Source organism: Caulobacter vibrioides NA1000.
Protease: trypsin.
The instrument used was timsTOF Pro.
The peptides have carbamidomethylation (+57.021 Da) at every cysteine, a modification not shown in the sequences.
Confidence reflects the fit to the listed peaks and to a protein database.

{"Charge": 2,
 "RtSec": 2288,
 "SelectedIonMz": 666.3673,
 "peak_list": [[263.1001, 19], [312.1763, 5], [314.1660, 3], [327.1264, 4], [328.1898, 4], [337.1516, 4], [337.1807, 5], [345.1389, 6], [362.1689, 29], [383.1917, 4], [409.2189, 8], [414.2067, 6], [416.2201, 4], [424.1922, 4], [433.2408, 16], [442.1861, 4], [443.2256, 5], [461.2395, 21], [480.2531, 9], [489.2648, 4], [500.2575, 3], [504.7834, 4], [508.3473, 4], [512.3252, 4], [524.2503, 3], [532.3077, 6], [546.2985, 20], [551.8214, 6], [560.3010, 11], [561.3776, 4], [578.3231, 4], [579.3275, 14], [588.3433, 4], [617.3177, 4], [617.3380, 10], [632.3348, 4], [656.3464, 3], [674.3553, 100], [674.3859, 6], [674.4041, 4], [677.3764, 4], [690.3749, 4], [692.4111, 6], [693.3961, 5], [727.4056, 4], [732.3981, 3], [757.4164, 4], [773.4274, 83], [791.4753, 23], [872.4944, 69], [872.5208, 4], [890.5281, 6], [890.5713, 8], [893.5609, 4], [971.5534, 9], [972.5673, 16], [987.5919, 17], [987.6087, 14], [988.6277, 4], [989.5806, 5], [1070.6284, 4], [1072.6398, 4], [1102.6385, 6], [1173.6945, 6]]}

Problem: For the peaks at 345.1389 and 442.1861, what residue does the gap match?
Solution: They sit 97.0472 apart, and that matches proline (P) (residue mass 97.0528).

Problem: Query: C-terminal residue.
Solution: Arginine, i.e. R.

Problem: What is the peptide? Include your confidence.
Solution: {"SAADPVVIVAYAR": 0.99}

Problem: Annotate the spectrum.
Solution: y3 409.2189, y4 480.2531, y5 579.3275, y6 692.4111, y7 791.4753, y8 890.5281, y9 987.5919, y10 1102.6385, y10++ 551.8214, b4 345.1389, b5 442.1861, y11-H2O++ 578.3231, b4-H2O 327.1264
Likely interfering peptide: FDVVVVGAGGSGLR (2+), giving b2 263.1001, b3 362.1689, b4 461.2395, y6 546.2985, y7 617.3380, y8 674.3553, y9 773.4274, y10 872.4944, y12 1070.6284